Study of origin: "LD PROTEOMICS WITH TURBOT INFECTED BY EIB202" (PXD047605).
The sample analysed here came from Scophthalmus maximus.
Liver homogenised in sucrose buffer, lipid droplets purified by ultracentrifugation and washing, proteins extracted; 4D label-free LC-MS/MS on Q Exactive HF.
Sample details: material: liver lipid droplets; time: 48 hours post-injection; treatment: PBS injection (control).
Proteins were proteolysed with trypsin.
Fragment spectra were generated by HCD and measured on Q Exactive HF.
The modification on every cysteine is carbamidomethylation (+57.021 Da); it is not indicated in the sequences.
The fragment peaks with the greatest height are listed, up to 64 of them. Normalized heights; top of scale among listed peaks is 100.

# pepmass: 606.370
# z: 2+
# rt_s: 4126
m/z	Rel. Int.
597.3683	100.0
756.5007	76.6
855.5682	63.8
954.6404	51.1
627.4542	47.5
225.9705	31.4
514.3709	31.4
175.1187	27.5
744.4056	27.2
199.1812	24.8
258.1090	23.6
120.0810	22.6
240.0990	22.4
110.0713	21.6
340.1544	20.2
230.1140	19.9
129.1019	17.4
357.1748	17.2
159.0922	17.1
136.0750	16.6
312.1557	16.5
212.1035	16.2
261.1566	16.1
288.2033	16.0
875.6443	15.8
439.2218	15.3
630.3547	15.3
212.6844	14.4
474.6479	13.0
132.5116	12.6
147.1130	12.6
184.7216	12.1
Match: QEVVELLLLR
Posterior probability: 99%
Competing matches: none found
Elemental formula: C55H98N14O16 | Intensity explained: 62% | Observed mass: 1210.725 Da
Fragment annotation: y1 = 175.1187; y2 = 288.2033; y4 = 514.3709; y5 = 627.4542; y6 = 756.5007; y7 = 855.5682; y8 = 954.6404; b2 = 258.1090; b3 = 357.1748; b2-18 = 240.0990; b3-17 = 340.1544; b4-17 = 439.2218; a2 = 230.1140; precursor-18^2+ = 597.3683